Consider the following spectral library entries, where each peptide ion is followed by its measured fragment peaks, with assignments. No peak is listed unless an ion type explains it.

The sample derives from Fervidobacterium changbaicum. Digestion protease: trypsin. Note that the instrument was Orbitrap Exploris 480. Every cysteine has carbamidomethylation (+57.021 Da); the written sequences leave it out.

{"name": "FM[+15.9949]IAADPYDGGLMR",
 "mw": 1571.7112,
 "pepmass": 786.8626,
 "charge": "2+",
 "mz_values": [908.428, 295.110, 120.081, 1165.525, 533.285, 1278.617, 1094.491, 1023.457, 175.120, 136.076, 408.198, 371.192, 231.113, 479.233, 891.405, 344.195, 332.161, 258.110],
 "intensity_values": [100, 47, 38, 26, 22, 21, 20, 19, 15, 14, 13, 8, 7, 6, 5, 4, 4, 3],
 "ann": ["y8", "b2", "immonium F", "y11", "y5", "y12", "y10", "y9", "y1", "immonium Y", "b3", "int. IAAD", "b2-CH4SO", "b4", "y8-NH3", "b3-CH4SO", "int. M[+15.9949]IA", "int. AAD"]}
Match probability: 0.95